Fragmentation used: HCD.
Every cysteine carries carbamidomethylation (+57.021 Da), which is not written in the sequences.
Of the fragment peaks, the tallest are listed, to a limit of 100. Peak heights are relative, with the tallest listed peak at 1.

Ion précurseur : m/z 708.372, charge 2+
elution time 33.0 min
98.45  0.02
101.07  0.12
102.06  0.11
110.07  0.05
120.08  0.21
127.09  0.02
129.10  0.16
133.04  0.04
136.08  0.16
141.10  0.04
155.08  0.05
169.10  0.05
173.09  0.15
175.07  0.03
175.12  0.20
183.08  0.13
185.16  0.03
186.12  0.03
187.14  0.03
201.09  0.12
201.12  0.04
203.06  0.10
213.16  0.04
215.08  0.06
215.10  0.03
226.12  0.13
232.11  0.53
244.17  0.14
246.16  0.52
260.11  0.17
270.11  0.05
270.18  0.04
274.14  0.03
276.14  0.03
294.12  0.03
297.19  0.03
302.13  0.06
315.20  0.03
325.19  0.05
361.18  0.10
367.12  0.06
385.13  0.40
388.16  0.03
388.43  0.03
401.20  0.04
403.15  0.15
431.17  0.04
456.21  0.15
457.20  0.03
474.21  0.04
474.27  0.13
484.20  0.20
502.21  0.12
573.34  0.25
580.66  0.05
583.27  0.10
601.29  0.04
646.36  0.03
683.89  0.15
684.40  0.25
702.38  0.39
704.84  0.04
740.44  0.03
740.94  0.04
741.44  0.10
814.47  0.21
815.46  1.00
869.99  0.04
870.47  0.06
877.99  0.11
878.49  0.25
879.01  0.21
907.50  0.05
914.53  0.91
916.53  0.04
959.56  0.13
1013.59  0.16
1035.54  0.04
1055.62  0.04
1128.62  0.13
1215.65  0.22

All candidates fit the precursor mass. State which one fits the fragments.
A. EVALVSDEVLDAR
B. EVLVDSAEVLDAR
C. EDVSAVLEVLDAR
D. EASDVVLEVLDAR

D

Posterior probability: 99%
Peak labels: 102.06: a1, 173.09: a2, 175.07: internal SD-CO, 175.12: y1, 183.08: b2-H2O, 185.16: internal VL-CO, 201.09: b2, 203.06: internal SD, 213.16: internal VL, 215.10: internal DV, 246.16: y2, 270.11: b3-H2O, 302.13: internal SDV, 361.18: y3, 385.13: b4-H2O, 401.20: internal SDVV, 403.15: b4, 474.27: y4, 484.20: b5-H2O, 502.21: b5, 573.34: y5, 583.27: b6-H2O, 601.29: b6, 702.38: y6, 815.46: y7, 914.53: y8, 1013.59: y9, 1128.62: y10, 1215.65: y11